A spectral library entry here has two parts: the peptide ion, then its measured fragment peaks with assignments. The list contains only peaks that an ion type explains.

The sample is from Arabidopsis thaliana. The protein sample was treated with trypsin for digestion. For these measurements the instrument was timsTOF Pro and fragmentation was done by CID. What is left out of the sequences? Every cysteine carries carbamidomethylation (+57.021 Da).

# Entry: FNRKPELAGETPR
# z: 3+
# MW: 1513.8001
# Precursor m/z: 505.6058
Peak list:
| 1367.759 | 34 | (y12)
| 969.519 | 15 | (y9)
| 885.507 | 8 | (b7)
| 867.500 | 14 | (b7-H2O)
| 772.415 | 50 | (b6)
| 743.406 | 27 | (y7)
| 630.333 | 100 | (y6)
| 625.345 | 24 | (b5-H2O)
| 613.326 | 15 | (b11-H2O^2+)
| 613.301 | 8 | (y6-NH3)
| 559.290 | 75 | (y5)
| 546.324 | 19 | (b4)
| 541.276 | 10 | (y5-H2O)
| 507.284 | 8 | (b9^2+)
| 373.221 | 17 | (y3)
| 272.171 | 9 | (y2)
| 271.146 | 11 | (y5-H2O^2+)
//
Estimated confidence: 0.99